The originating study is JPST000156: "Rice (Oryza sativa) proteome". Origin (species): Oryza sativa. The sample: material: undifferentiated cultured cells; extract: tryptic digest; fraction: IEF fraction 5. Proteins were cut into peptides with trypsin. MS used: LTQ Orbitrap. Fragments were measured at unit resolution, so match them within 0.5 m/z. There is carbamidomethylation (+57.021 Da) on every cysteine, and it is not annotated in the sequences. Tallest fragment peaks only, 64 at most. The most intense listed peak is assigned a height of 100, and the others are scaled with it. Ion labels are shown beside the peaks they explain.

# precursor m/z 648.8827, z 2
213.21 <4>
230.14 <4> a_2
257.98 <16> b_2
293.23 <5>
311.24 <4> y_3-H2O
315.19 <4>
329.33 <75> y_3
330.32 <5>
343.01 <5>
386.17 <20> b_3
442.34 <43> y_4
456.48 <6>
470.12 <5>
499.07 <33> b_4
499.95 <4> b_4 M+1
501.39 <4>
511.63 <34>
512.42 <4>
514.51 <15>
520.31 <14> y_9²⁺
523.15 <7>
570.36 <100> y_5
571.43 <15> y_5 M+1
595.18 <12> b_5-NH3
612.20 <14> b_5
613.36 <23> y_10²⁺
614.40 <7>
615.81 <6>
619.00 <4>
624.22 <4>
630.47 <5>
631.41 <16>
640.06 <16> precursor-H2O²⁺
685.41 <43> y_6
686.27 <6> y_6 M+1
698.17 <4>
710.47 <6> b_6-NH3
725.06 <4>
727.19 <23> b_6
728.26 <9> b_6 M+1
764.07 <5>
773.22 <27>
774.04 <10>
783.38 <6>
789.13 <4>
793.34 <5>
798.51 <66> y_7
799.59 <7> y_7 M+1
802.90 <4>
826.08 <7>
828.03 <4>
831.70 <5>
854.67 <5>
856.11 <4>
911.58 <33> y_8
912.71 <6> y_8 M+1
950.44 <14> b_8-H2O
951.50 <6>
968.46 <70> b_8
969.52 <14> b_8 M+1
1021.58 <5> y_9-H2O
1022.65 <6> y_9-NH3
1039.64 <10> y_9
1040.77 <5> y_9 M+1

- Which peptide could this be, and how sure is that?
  {"AWQILDKIPGR": "99%"}